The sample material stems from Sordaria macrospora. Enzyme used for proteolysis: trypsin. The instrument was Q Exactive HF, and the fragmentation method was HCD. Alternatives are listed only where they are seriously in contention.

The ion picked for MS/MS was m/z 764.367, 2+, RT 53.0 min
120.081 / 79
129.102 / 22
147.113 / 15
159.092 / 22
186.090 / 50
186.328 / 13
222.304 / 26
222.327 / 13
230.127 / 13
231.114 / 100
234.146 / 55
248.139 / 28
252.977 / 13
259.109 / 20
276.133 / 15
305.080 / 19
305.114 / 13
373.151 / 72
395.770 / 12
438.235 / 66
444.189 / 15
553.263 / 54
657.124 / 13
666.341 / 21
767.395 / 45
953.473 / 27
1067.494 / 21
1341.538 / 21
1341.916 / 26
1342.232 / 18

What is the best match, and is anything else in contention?
QFNANWTIDGFSK
Probability correct: 0.99
Other candidates: nothing close

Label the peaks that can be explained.
120.081 = Imm-F | 129.102 = y(1)-H2O | 147.113 = y(1) | 159.092 = Imm-W | 234.146 = y(2) | 248.139 = a(2) | 259.109 = b(2)-NH3 | 276.133 = b(2) | 373.151 = b(3)-NH3 | 438.235 = y(4) | 444.189 = b(4)-NH3 | 553.263 = y(5) | 666.341 = y(6) | 767.395 = y(7) | 953.473 = y(8)